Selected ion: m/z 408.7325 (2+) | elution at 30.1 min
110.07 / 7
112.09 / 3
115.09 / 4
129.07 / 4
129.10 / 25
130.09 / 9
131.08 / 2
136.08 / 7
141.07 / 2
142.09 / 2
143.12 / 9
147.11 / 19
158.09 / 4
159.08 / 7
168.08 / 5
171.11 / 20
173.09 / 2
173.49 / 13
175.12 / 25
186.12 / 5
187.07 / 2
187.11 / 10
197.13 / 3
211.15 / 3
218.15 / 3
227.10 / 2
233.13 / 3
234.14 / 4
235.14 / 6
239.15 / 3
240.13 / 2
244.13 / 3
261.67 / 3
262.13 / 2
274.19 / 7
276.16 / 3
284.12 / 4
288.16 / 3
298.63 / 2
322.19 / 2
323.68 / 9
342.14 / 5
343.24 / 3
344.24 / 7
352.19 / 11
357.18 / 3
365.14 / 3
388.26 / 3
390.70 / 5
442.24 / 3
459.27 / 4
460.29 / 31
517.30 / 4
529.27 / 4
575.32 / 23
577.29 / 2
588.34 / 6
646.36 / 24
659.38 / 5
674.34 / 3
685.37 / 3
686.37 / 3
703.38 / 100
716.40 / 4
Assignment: LGADK(cm)VR
ID confidence: 75%
Annotation: 112.09: immonium R-NH3, 129.07: int. GA, 143.12: a2, 158.09: y1-NH3, 159.08: int. AD-CO, 171.11: b2, 175.12: y1, 187.07: int. AD, 274.19: y2, 288.16: y4²⁺, 323.68: y5²⁺, 352.19: y6²⁺, 357.18: b4, 460.29: y3, 575.32: y4, 646.36: y5, 685.37: y6-H2O, 703.38: y6

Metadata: The specimen is from Homo sapiens. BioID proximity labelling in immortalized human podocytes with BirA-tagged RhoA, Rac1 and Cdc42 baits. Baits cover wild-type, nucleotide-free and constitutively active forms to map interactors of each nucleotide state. Sample conditions: material: immortalized podocytes, streptavidin pulldown; treatment: BioID bait Cdc42; genotype: wild type. The digestion used trypsin. The experiment used Orbitrap Fusion as its mass spectrometer.